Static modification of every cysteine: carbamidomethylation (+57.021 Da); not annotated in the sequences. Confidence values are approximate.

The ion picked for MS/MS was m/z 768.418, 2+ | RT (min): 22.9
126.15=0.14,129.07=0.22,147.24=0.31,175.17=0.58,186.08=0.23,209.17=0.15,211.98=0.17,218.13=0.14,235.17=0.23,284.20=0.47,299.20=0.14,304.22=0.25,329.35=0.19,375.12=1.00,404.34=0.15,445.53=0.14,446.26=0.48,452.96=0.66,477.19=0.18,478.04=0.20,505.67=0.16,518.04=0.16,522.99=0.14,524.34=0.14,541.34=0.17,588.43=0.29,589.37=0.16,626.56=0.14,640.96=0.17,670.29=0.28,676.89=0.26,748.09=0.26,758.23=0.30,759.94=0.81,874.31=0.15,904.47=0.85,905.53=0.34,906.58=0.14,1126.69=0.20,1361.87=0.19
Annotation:
y1 175.17
y2 304.22
y4 588.43
y10++ 640.96
b12 1361.87
y9-NH3 1126.69
b4-H2O or b7++ 375.12
Putative IDs:
  ALAHLLEAERQER (90%)
Modified residues: none
Elemental formula: C65H110N22O21
Bond coverage: 4 of 12
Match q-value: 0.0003
Source protein: ProSAAS (PCSK1N, Q9UHG2)
Position in protein: 78-90
Organism: Homo sapiens
Observed mass: 1534.821 Da
Order not shown by the fragments: A1-A3, H4-E9, R10-Q11

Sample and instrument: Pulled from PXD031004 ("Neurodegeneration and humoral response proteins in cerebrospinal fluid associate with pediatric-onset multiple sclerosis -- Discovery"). The material is from Homo sapiens. Experimental condition: material: cerebrospinal fluid; time: first demyelinating attack. Digestion enzyme: trypsin. These spectra were measured on Orbitrap Fusion. MS2 resolution: low (0.5 m/z tolerance).